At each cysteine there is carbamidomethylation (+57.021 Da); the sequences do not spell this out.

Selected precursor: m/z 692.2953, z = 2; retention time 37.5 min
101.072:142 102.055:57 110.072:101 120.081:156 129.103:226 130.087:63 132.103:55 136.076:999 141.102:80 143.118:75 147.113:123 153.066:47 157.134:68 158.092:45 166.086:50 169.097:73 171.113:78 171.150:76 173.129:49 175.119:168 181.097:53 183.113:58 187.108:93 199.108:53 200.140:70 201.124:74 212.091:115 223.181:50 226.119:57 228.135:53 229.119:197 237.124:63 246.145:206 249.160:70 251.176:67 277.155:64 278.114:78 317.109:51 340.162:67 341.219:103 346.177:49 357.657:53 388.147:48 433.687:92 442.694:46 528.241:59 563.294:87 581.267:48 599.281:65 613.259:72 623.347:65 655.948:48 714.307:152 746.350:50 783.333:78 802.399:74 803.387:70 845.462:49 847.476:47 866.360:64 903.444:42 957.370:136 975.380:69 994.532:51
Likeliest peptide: TPQNSADCTYNL
Reliability: secure
Monoisotopic mass: 1382.5772 Da; Explained intensity: 43%; Bonds covered: 7 of 11; Precursor neutral mass: 1382.576 Da; Specificity: one end was not made by the enzyme; Order not fixed by the main ion series: T1-P2, Q3-S5, C8-T9
Assignments: imm Q = 101.072, y1 = 132.103, imm Y = 136.076, a2 = 171.113, b2-H2O = 181.097, b2 = 199.108, y2-H2O = 228.135, y2-NH3 = 229.119, y2 = 246.145, PQN internal = 340.162, NSAD internal = 388.147, b5 = 528.241, b6-H2O = 581.267, b6 = 599.281, PQNSAD internal = 613.259, b7 = 714.307, b9-H2O = 957.370, b9 = 975.380

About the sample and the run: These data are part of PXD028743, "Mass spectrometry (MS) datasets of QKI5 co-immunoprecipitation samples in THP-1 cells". Organism: Homo sapiens. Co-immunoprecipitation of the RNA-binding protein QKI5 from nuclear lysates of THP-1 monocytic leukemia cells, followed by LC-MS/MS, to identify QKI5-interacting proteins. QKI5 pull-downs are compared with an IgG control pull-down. Digestion: trypsin. MS/MS on Q Exactive, fragmentation by HCD.